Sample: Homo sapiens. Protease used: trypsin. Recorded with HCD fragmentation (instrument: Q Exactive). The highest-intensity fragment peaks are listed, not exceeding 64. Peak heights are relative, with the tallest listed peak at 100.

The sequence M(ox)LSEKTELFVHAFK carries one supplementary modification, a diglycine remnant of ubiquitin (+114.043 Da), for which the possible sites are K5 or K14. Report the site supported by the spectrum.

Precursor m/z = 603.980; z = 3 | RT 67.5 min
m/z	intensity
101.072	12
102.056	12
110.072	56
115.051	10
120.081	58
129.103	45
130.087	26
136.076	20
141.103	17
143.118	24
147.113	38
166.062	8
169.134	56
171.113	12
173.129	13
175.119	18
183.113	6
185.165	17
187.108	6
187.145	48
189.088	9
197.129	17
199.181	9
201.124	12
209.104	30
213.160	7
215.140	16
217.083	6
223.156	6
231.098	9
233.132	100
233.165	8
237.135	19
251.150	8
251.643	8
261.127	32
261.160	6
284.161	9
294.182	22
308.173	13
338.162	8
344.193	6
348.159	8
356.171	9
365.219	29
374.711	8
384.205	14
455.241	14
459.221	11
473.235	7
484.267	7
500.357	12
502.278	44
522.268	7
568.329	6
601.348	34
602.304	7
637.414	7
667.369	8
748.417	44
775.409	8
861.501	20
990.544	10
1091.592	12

The fragment evidence, y_1 at 147.113, y_4 at 502.278 and y_6 at 748.417, agrees with K5 but not with K14. Modification site K5, peptide M(ox)LSEK(gg)TELFVHAFK.

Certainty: 99%
Fragment ions:
* 102.056 = imm. E
* 110.072 = imm. H
* 120.081 = imm. F
* 129.103 = y_1-H2O
* 130.087 = y_1-NH3
* 147.113 = y_1
* 173.129 = LS-CO internal
* 183.113 = y_3++
* 189.088 = SE-CO internal
* 197.129 = b_2-CH4SO
* 201.124 = LS internal
* 209.104 = HA internal
* 217.083 = SE internal
* 231.098 = TE internal
* 233.132 = a_2
* 233.165 = LF-CO internal
* 237.135 = VH internal
* 251.643 = y_4++
* 261.127 = b_2
* 261.160 = LF internal
* 284.161 = b_3-CH4SO
* 294.182 = y_2
* 308.173 = VHA internal
* 344.193 = K(gg)T internal
* 348.159 = b_3
* 356.171 = HAF internal
* 365.219 = y_3
* 374.711 = y_6++
* 384.205 = FVH internal
* 455.241 = FVHA internal
* 459.221 = SEK(gg) internal
* 473.235 = EK(gg)T internal
* 484.267 = y_4-H2O
* 502.278 = y_4
* 601.348 = y_5
* 667.369 = y_10++
* 748.417 = y_6
* 775.409 = y_12++
* 861.501 = y_7
* 990.544 = y_8
* 1091.592 = y_9